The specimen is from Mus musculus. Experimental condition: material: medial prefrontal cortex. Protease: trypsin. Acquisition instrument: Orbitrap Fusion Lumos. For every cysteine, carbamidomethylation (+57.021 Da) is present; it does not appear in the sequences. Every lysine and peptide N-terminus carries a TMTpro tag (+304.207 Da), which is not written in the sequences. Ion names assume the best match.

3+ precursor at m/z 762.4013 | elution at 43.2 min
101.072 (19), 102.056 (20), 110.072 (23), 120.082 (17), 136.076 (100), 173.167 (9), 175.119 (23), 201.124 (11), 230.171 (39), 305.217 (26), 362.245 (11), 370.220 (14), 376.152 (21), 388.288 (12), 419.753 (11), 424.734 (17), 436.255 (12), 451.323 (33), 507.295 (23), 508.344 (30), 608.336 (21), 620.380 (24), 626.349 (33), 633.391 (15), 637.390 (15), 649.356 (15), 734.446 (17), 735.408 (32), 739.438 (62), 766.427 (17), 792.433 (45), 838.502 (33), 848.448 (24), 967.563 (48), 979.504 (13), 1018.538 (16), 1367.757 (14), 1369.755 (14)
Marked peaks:
ion	m/z
y1+ +K	451.323
y2+ +G	508.344
y3+ +E	637.390
y4+ +E	766.427
b1+ +M	436.255
b2+ +A	507.295
b3+ +L	620.380
b4+ +D	735.408
b5+ +G	792.433
b7+ +PE	1018.538
imm(Q)	101.072
imm(E)	102.056
tag ion	305.217
Plausible peptides: {"MALDGPEQMELEEGK": "90%"}
PTMs: only the fixed ones
Calculated mass: 2284.1576 Da
Matched intensity: 34%
Cleavages seen: 10 of 14
From protein: 26S proteasome regulatory subunit 8 (Psmc5, P62196)
Precursor neutral mass: 2284.182 Da
Residues whose order the peaks leave open: P6-E7, Q8-L11